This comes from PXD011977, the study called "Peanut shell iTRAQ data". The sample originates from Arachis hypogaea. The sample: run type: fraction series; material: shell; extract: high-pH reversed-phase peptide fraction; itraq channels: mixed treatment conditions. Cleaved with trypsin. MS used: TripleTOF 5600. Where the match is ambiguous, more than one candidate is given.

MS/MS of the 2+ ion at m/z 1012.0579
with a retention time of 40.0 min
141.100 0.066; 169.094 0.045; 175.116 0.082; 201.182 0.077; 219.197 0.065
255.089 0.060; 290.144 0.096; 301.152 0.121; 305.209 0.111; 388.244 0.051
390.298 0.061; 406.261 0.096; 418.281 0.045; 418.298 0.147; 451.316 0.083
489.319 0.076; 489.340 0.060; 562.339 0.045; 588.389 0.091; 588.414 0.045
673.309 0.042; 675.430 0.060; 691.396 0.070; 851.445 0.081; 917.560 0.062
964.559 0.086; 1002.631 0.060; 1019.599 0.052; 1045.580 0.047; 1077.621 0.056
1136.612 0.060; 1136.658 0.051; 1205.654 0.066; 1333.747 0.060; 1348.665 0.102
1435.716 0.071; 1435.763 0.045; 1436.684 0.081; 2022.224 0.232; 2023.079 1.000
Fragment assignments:
y1 +R 175.116
y2 +D 290.144
y10 1136.612
y12 +PD 1348.665
y13 +S 1435.716
b1 +[iTRAQ8plex]-I 418.298
b2 +A 489.340
b3 +V 588.414
b4 +S 675.430
b8 1045.580
a1 390.298
Sequences that fit:
* [iTRAQ8plex]-IAVSPDGTFLLTVDDR	99%
Mods: an iTRAQ 8-plex tag on the N-terminus
Formula: C83[13C]7H147N22[15N]O29
Calculated monoisotopic mass: 2022.0940 Da
Mass error: +3.6 ppm
Share of listed intensity explained: 21%
Cleavages seen: 8 of 15
Order not shown by the fragments: P5-D6, G7-T8, F9-D14